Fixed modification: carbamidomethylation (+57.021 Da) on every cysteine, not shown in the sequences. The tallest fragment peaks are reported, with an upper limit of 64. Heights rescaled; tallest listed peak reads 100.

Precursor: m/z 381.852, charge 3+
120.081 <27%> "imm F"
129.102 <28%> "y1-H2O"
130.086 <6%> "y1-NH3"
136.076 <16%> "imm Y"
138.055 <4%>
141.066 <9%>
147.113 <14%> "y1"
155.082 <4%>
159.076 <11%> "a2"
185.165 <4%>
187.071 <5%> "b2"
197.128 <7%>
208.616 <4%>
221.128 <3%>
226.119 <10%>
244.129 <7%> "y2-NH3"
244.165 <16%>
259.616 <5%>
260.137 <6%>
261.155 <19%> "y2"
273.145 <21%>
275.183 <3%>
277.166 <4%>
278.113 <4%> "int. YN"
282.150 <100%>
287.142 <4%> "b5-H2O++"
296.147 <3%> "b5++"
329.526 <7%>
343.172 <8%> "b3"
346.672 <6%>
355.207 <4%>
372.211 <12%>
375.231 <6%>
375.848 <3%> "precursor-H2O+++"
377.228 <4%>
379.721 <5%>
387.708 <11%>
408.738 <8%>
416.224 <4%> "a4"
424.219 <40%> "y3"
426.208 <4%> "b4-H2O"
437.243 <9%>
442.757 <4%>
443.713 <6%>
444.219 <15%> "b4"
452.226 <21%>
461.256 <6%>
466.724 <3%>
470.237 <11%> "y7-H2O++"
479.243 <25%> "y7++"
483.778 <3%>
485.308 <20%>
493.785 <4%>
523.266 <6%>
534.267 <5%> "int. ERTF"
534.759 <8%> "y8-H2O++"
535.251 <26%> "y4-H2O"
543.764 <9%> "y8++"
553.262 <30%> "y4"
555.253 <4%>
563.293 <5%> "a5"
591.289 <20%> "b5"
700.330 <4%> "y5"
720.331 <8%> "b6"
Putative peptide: GERTFEYNK - 0.99
PTMs: none
Elemental formula: C50H74N14O17
Intensity explained: 51%
Neutral mass: 1142.534 Da
Residues whose order the peaks leave open: none

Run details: Conditions of this sample: run type: standard. Fragmentation = HCD. Source: synthetic peptides.